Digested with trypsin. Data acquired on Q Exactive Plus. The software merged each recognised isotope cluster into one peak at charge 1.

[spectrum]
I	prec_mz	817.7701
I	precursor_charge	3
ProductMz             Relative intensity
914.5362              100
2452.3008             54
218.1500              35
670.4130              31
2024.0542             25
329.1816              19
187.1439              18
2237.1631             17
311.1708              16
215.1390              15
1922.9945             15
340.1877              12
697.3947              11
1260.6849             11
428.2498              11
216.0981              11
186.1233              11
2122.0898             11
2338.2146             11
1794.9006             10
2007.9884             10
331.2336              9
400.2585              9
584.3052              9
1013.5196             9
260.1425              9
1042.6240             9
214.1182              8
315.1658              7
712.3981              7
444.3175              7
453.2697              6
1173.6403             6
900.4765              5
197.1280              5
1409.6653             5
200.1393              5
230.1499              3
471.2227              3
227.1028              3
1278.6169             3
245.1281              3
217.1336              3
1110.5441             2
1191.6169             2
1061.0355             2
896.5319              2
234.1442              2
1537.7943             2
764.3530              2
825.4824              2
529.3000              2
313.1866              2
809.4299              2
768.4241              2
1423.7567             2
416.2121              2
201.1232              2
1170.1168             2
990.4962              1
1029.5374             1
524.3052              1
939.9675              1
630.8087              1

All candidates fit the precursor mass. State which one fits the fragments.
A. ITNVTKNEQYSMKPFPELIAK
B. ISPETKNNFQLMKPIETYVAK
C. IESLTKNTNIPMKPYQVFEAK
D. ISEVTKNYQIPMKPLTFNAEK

Answer: A
Matched b and y ions stand at 25 for A, 3 for B, 2 for C and 3 for D.

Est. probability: 99%
Annotated peaks:
internal NV-CO 186.1233
a2 187.1439
b2-H2O 197.1280
y2-H2O 200.1393
y2-NH3 201.1232
internal NV 214.1182
b2 215.1390
internal TN 216.0981
internal PF-CO 217.1336
y2 218.1500
internal PE 227.1028
internal TK 230.1499
internal PF 245.1281
internal MK 260.1425
b3-H2O 311.1708
internal TNV 315.1658
b3 329.1816
y3 331.2336
internal PEL 340.1877
internal TNVT 416.2121
b4 428.2498
y4 444.3175
internal PELI 453.2697
internal PFPE 471.2227
internal PELIA 524.3052
b5 529.3000
internal PFPEL 584.3052
b11-H2O 2+ 630.8087
y6 670.4130
internal PFPELI 697.3947
y12 2+ 712.3981
y8-H2O 896.5319
b8 900.4765
y8 914.5362
b16 2+ 939.9675
y9 1042.6240
b18 2+ 1061.0355
b10 1191.6169
y11 1260.6849
b11 1278.6169
b12 1409.6653
y12 1423.7567
y15 1794.9006
y16 1922.9945
b17 2007.9884
y17 2024.0542
y19 2237.1631
y20 2338.2146